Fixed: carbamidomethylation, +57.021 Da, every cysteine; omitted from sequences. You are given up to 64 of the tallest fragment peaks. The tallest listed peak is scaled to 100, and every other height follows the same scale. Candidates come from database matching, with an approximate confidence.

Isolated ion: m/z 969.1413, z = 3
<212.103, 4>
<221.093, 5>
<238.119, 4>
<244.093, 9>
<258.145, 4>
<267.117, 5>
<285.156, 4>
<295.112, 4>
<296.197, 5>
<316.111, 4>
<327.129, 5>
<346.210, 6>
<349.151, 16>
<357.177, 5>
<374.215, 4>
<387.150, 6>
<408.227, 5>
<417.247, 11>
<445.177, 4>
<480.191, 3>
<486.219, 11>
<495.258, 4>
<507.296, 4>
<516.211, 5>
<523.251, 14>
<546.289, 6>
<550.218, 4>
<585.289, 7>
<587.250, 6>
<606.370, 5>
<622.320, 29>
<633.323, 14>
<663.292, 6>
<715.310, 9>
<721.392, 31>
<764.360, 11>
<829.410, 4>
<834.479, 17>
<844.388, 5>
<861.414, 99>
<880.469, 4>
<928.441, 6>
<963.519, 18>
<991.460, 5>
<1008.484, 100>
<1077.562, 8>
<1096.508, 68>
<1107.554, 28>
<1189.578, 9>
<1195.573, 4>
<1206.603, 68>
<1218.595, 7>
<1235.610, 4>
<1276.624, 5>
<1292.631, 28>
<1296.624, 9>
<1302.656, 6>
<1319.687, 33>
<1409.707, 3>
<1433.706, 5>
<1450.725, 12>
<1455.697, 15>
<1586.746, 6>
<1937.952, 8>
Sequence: DPNPVVVLENELMYGQVFPMSEAAQK
Confidence: 98%
Modified residues: none
Elemental formula: C129H201N31O41S2
Monoisotopic mass: 2904.4038 Da
Precursor mass error: -0.6 ppm
Intensity explained: 81%
Bond coverage: 20 of 25
Protein: Pyruvate dehydrogenase E1 component subunit beta (SMACR_01215, A0A8S8ZN94)
Residues: 212-237
Taxon: Sordaria macrospora
Precursor neutral mass: 2904.402 Da
Stretches of unproven order: D1-N3, P4-V5, A24-K26
Matched peaks: y(3) +AQK at 346.210, y(4) +A at 417.247, y(5) +E at 546.289, y(6) +S at 633.323, y(7) +M at 764.360, y(8) +P at 861.414, y(9) +F at 1008.484, y(10) +V at 1107.554, y(11) +Q at 1235.610, y(12) +G at 1292.631, y(13) +Y at 1455.697, y(14) +M at 1586.746, b(3) +DPN at 327.129, b(5) +PV at 523.251, b(6) +V at 622.320, b(7) +V at 721.392, b(8) +L at 834.479, b(9) +E at 963.519, b(10) +N at 1077.562, b(11) +E at 1206.603, b(12) +L at 1319.687, b(13) +M at 1450.725, y(2)-NH3 at 258.145, y(8)-NH3 at 844.388, y(9)-NH3 at 991.460, y(11)-NH3 at 1218.595, b(11)-NH3 at 1189.578, b(12)-NH3 at 1302.656, b(13)-NH3 at 1433.706, a(5) at 495.258, int PN at 212.103, int YG at 221.093, int EN at 244.093, int MY-CO at 267.117, int GQV at 285.156, int MY at 295.112, int PVV at 296.197, int YGQ at 349.151, int LEN at 357.177, int PNPV at 408.227, int PMSE at 445.177, int MYGQ at 480.191, int LENE at 486.219, int PNPVV at 507.296, int PMSEA at 516.211, int PMSEAA at 587.250

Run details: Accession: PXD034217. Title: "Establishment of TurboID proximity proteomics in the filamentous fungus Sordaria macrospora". The analysed material came from Sordaria macrospora. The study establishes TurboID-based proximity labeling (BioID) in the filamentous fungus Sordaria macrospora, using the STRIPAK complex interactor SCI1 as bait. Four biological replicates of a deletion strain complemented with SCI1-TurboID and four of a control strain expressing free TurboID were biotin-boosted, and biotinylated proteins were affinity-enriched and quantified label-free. Recorded for this sample: material: mycelium; medium: Sordaria Westergaard's medium with 50 nM biotin and 40 mg/L arginine; time: 4 days growth; treatment: biotin boost 10 µM, 30 min; extract: biotin affinity purification (Strep-Tactin). The digestion used trypsin. Data acquired on Q Exactive HF. The software merged each recognised isotope cluster into one peak at charge 1.